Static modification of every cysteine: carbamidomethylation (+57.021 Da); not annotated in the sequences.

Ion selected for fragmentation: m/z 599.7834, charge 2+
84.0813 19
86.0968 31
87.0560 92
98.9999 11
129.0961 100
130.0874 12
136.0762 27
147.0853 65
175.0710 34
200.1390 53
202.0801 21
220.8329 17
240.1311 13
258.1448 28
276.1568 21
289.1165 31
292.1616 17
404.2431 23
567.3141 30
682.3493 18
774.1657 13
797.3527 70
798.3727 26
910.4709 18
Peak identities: 84.0813 Imm-K-NH3, 86.0968 Imm-L/I, 87.0560 Imm-N, 130.0874 y1-NH3, 136.0762 Imm-Y, 175.0710 b2, 258.1448 y2-H2O, 276.1568 y2, 289.1165 b3, 404.2431 y3, 567.3141 y4, 682.3493 y5, 797.3527 y6
Peptide: SSNIDDYKEK
P(correct): 0.99
Could also be: n/a
Theoretical neutral mass: 1197.5513 Da
Cleavages seen: 7 of 9
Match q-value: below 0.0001
Taxon: Streptococcus pneumoniae
Precursor neutral mass: 1197.552 Da

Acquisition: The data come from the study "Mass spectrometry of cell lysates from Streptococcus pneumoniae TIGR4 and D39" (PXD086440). Organisms in this study: Streptococcus pneumoniae TIGR4 and Streptococcus pneumoniae D39. Cell lysates of Streptococcus pneumoniae strains TIGR4, a TIGR4 prp deletion mutant and D39 were fractionated by size-exclusion chromatography to identify an unknown protease. Protein bands from SDS-PAGE of the collected fractions were excised and identified by LC-MS/MS. Conditions of this sample: strain: D39; genotype: wild type; material: cell lysate; extract: size-exclusion fractions 4-5, >10 kDa, SDS-PAGE band. Proteins were subjected to digestion with trypsin. Data acquired on Q Exactive HF.